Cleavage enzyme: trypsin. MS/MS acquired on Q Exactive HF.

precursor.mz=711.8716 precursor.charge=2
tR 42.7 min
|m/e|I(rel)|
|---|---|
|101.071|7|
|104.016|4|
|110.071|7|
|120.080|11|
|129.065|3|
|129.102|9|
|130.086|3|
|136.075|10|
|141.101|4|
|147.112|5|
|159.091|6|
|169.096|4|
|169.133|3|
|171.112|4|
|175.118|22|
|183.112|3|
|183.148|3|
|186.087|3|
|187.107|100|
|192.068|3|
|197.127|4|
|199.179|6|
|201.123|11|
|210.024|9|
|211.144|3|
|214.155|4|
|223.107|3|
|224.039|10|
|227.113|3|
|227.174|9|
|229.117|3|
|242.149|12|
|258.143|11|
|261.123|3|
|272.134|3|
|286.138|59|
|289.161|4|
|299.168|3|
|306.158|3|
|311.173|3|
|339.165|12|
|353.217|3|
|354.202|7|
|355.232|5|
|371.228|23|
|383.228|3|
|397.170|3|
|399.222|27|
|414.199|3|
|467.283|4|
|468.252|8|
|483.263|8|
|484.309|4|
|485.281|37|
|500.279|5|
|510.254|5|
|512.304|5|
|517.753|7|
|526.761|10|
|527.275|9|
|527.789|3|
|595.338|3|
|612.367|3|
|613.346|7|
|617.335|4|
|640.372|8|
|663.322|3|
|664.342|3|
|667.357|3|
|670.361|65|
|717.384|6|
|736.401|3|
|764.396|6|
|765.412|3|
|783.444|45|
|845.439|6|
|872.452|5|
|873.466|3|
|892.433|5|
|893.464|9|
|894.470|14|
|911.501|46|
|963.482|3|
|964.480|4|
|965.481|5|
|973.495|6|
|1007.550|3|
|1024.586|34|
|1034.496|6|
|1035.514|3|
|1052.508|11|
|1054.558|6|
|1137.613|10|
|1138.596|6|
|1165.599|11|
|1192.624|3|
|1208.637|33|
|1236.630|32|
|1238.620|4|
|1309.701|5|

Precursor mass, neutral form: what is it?
The calculation (m/z − 1.00728) × 2 returns 1421.729 Da.

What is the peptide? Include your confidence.
SRPYLFSNSLAPA, probability 99%

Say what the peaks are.
120.080 → imm(F)
136.075 → imm(Y)
169.096 → y2-H2O
187.107 → y2
227.113 → b2-NH3
258.143 → y3
353.217 → y4-H2O
371.228 → y4
517.753 → b9-H2O^2
526.761 → b9^2
617.335 → b5
667.357 → b12^2
764.396 → b6
965.481 → b8
1034.496 → b9-H2O
1052.508 → b9
1165.599 → b10
1208.637 → a11
1236.630 → b11

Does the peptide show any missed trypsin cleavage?
The peptide contains none.